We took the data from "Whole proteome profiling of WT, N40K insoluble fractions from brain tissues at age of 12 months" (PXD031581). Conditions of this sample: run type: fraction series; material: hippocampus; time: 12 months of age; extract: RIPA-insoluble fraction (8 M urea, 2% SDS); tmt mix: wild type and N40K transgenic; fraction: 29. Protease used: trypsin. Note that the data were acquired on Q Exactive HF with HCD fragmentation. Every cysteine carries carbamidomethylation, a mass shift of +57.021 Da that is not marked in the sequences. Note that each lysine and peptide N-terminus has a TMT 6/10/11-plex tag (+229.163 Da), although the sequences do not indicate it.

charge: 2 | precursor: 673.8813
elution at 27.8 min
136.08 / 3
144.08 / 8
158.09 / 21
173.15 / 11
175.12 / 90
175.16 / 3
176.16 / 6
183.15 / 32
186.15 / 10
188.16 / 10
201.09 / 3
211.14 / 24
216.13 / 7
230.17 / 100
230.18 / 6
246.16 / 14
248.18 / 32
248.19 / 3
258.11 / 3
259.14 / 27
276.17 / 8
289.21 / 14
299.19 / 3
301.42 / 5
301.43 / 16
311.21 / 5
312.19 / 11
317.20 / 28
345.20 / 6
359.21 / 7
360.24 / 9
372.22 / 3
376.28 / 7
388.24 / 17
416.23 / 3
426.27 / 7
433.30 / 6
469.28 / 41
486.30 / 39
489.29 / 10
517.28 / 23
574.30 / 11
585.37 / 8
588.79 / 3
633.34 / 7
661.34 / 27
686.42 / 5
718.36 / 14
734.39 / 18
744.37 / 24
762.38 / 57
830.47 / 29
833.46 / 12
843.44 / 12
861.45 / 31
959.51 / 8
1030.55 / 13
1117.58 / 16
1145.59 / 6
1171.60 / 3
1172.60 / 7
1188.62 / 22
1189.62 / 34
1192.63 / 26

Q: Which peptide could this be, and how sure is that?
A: SAEGSTVPLTR, 99%

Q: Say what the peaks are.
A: 175.12 [y1+]; 276.17 [y2+]; 486.30 [y4+]; 585.37 [y5+]; 686.42 [y6+]; 830.47 [y8+]; 959.51 [y9+]; 1030.55 [y10+]; 317.20 [b1+]; 388.24 [b2+]; 517.28 [b3+]; 574.30 [b4+]; 661.34 [b5+]; 762.38 [b6+]; 861.45 [b7+]; 158.09 [y1-NH3+]; 259.14 [y2-NH3+]; 372.22 [y3-NH3+]; 469.28 [y4-NH3+]; 744.37 [b6-H2O+]; 843.44 [b7-H2O+]; 289.21 [a1+]; 360.24 [a2+]; 489.29 [a3+]; 633.34 [a5+]; 734.39 [a6+]; 833.46 [a7+]; 183.15 [internal PL-CO]; 201.09 [internal AE]; 211.14 [internal PL]; 258.11 [internal AEG]; 312.19 [internal PLT]; 230.17 [intact tag]

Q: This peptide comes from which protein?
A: WD repeat and FYVE domain-containing protein 3 (Wdfy3, Q6VNB8), residues 1011 to 1021.

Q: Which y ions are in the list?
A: y1, y2, y4, y5, y6, y8, y9 and y10.